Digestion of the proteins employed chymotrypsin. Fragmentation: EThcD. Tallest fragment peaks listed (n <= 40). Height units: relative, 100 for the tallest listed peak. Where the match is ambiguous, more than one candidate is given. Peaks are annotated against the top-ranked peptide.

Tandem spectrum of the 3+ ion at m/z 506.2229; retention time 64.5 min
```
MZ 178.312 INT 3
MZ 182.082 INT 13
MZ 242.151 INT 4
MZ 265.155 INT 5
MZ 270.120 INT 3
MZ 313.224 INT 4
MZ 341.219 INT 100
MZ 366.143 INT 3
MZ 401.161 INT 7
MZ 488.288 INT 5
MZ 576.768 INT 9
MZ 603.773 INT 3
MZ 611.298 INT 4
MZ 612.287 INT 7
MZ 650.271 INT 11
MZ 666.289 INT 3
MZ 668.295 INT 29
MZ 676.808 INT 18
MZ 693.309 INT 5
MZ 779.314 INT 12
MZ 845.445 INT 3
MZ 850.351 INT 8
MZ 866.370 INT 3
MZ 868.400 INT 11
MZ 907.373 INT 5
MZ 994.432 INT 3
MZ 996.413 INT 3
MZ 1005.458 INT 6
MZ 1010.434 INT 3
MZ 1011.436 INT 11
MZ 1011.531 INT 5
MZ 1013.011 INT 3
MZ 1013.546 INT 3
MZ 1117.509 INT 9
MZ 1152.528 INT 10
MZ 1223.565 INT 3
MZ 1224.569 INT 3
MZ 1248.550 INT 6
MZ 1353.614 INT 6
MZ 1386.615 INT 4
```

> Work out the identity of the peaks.
y1 = 182.082; c2 = 270.120; z3 = 366.143; c3 = 401.161; c10++ = 576.768; b11++ = 603.773; c5 = 611.298; c11++ = 612.287; z5 = 650.271; y5 = 666.289; b12++ = 668.295; c12++ = 676.808; z12++ = 693.309; z6 = 779.314; z7 = 850.351; y7 = 866.370; c8 = 868.400; z8 = 907.373; c9 = 1005.458; z10 = 1117.509; c10 = 1152.528; c11 = 1223.565; c11 iso1 = 1224.569; z11 = 1248.550; z12+H = 1386.615

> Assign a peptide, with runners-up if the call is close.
{"DHMLPGAEHFAEY": "99%"}

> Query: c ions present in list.
c2, c3, c5, c8, c9, c10, c11 and c12.